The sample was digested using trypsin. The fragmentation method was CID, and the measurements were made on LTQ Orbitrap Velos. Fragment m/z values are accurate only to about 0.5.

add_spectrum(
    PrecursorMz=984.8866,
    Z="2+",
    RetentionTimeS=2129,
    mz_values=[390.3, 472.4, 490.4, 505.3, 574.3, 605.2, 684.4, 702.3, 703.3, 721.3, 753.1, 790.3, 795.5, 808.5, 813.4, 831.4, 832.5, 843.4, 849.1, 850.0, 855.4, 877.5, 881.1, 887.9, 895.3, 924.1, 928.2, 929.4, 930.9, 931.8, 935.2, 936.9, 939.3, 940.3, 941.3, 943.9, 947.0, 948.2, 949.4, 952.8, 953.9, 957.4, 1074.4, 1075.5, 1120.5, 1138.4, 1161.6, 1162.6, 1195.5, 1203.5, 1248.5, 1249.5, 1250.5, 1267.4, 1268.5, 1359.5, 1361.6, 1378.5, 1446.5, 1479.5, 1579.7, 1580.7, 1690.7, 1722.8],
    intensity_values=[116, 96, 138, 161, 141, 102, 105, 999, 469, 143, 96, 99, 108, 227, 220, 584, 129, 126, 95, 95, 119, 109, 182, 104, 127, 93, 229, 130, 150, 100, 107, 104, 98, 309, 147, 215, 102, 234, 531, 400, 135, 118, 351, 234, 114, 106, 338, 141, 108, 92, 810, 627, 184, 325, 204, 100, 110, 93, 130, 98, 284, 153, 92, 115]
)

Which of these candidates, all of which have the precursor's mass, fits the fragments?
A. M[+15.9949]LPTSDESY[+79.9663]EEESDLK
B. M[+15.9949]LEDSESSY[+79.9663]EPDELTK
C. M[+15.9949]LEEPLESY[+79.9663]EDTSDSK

(B)

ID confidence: 0.99
Identified fragments: 490.4 y4; 605.2 y5; 702.3 y6; 831.4 y7; 1074.4 y8; 1161.6 y9; 1248.5 y10; 1579.7 y13; 390.3 b3; 505.3 b4; 721.3 b6; 808.5 b7; 895.3 b8; 1138.4 b9; 1267.4 b10; 1479.5 b12; 472.4 y4-18; 684.4 y6-18; 813.4 y7-18; 1690.7 y14-18; 574.3 b5-18; 790.3 b7-18; 703.3 y6 13C; 832.5 y7 13C; 1075.5 y8 13C; 1162.6 y9 13C; 1249.5 y10 13C; 1268.5 b10 13C; 1580.7 y13 13C